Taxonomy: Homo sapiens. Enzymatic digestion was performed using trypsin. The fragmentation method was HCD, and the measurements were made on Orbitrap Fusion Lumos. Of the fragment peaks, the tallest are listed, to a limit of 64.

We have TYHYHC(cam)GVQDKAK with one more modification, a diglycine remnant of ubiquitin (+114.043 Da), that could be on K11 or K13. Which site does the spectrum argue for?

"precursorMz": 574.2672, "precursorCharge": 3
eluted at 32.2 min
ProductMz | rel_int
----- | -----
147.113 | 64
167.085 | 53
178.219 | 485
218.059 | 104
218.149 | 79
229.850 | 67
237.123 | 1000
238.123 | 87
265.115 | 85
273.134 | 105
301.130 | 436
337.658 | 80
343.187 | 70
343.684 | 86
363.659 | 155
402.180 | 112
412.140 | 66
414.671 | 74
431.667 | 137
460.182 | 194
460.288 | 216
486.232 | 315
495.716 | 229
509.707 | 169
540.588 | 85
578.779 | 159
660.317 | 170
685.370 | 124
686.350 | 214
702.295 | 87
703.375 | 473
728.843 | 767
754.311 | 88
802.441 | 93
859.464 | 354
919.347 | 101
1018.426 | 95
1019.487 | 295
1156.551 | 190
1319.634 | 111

K11 bears the modification, and the peptide is TYHYHC(cam)GVQDK(gg)AK. There is a fit between y1 at 147.113 and y2 at 218.149 and K11, and none between y1 at 147.113 and y2 at 218.149 and K13.

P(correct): 98%
Identified fragments: 147.113 y1 | 218.059 int C(cam)G | 218.149 y2 | 237.123 a2 | 265.115 b2 | 273.134 int YH-CO | 301.130 int YH | 343.187 y5-H2O^2 | 402.180 b3 | 431.667 b6^2 | 460.182 b7^2 | 460.288 y3 | 486.232 y11^3 | 509.707 b8^2 | 540.588 y12^3 | 578.779 y9^2 | 660.317 y10^2 | 685.370 y5-H2O | 686.350 y5-NH3 | 702.295 b5 | 703.375 y5 | 728.843 y11^2 | 802.441 y6 | 859.464 y7 | 919.347 b7 | 1018.426 b8 | 1019.487 y8 | 1156.551 y9 | 1319.634 y10